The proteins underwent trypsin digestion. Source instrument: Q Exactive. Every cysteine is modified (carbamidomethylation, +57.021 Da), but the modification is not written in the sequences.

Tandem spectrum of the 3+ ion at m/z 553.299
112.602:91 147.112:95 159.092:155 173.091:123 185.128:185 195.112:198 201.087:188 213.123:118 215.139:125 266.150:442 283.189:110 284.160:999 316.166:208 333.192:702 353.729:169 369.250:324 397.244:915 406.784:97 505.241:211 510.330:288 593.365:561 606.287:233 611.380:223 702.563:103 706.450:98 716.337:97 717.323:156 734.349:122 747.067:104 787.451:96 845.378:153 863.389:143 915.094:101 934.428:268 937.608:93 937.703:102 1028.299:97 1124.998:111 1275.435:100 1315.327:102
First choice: (+26)-VSALLTLAEQTGDWK, 90%
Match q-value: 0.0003; Measured neutral mass: 1656.875 Da; Order not shown by the fragments: V1-S2, G12-D13
Fragment matches:
| m/z | ion |
|---|---|
| 284.160 | b3 |
| 397.244 | b4 |
| 333.192 | y2 |
| 593.365 | b6-H2O |
| 266.150 | b3-H2O |
| 369.250 | a4 |
| 510.330 | b5 |
| 934.428 | y8 |
| 606.287 | y5 |
| 611.380 | b6 |
| 505.241 | y4 |
| 316.166 | y2-NH3 |
| 195.112 | b2-H2O |
| 201.087 | AE internal |
| 185.128 | a2 |
| 717.323 | y6-NH3 |
| 159.092 | imm(W) |
| 845.378 | y7-H2O |
| 863.389 | y7 |
| 215.139 | LT internal |
| 173.091 | AE-CO internal |
| 734.349 | y6 |
| 213.123 | b2 |
| 706.450 | b7-H2O |
| 716.337 | y6-H2O |
| 147.112 | y1 |